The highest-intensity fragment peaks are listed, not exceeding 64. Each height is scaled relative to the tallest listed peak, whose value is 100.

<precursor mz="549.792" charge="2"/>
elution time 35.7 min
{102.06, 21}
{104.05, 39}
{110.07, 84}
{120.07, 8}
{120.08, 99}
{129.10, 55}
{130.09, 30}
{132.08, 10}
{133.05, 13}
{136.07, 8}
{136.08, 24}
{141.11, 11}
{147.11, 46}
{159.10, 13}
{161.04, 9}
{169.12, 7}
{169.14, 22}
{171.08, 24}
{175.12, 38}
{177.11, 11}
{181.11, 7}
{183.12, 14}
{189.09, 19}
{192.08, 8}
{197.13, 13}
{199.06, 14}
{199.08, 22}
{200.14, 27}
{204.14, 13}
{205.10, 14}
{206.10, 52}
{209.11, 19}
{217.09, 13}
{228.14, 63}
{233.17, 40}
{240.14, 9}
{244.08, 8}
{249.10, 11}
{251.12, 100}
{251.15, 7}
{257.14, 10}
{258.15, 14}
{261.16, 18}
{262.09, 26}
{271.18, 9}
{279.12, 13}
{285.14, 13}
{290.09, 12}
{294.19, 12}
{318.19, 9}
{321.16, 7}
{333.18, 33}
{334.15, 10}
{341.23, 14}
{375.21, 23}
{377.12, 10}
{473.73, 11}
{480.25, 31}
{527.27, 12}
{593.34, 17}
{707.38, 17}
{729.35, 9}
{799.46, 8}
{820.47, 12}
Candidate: MFINLFGEK
Reliability: 99%
Elemental formula: C52H79N11O13S
Calculated monoisotopic mass: 1097.5580 Da
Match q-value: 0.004
Neutral mass: 1097.569 Da
Stretches of unproven order: M1-F2, G7-E8
Peaks accounted for:
  147.11 y1
  333.18 y3
  480.25 y4
  593.34 y5
  707.38 y6
  820.47 y7
  279.12 b2
  129.10 y1-H2O
  130.09 y1-NH3
  258.15 y2-H2O
  251.12 a2
  318.19 internal LFG
  375.21 internal FIN
  102.06 imm. E
  104.05 imm. M
  120.08 imm. F

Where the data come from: Species in the dataset: Rattus norvegicus and Clonorchis sinensis. Enzyme used for proteolysis: trypsin. Acquired on LTQ Orbitrap Elite.